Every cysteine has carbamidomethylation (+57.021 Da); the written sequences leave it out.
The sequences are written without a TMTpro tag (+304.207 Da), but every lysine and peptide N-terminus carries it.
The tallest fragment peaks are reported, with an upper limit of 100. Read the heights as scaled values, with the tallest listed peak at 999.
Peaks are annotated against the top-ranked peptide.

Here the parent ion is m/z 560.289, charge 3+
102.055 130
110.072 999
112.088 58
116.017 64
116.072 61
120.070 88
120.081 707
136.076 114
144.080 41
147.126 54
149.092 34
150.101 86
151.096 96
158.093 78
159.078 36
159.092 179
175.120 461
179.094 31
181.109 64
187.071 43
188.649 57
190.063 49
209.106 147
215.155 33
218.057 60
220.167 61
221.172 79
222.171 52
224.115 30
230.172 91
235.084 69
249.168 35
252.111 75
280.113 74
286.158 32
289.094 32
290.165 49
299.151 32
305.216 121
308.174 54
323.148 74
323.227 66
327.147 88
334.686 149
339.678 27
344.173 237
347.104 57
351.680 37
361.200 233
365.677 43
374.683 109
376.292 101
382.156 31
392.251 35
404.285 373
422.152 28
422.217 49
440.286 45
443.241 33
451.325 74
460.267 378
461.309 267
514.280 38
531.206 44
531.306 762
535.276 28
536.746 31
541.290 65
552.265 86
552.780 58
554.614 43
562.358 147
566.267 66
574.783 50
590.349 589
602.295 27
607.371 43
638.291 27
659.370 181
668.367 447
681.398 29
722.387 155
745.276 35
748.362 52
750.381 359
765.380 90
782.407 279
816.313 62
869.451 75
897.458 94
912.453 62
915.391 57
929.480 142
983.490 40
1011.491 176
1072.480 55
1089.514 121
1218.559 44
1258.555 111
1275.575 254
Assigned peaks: 175.12 = y1, 361.20 = y2, 460.27 = y3, 531.31 = y4, 668.37 = y5, 334.69 = y5++, 782.41 = y6, 929.48 = y7, 1089.51 = y8, 1218.56 = y9, 1275.58 = y10, 638.29 = y10++, 404.29 = b1, 461.31 = b2, 590.35 = b3, 750.38 = b4, 897.46 = b5, 1011.49 = b6, 574.78 = b7++, 158.09 = y1-NH3, 344.17 = y2-NH3, 443.24 = y3-NH3, 514.28 = y4-NH3, 765.38 = y6-NH3, 912.45 = y7-NH3, 1072.48 = y8-NH3, 536.75 = y8-NH3++, 1258.56 = y10-NH3, 566.27 = b7-NH3++, 376.29 = a1, 562.36 = a3, 722.39 = a4, 869.45 = a5, 554.61 = precursor-NH3+++, 159.08 = int(GE-CO), 181.11 = int(HA-CO), 187.07 = int(GE), 209.11 = int(HA), 224.12 = int(NH-CO), 252.11 = int(NH), 286.16 = int(VW), 308.17 = int(HAV), 323.15 = int(NHA), 347.10 = int(GEC), 422.15 = int(CFN), 422.22 = int(NHAV), 102.06 = Imm-E, 110.07 = Imm-H, 112.09 = Imm-R-NH3, 120.08 = Imm-F, 159.09 = Imm-W, 305.22 = whole tag
First choice: VGECFNHAVWR - very strong
PTMs: only the fixed ones | Elemental formula: C69[13C]7H112N20[15N]2O19S | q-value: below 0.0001 | From protein: Phosphatidylinositol-3-phosphatase SAC1 (Sacm1l, Q9EP69) | Location: 81-91 | Order taken from the database: none

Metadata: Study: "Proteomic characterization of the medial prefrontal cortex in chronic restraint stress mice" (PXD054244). The sample was obtained from Mus musculus. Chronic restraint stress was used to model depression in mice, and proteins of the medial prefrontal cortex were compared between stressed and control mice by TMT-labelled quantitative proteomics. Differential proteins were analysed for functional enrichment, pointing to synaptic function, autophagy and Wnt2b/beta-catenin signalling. Peptides were produced with trypsin as the protease. The measurements were made on Orbitrap Fusion Lumos.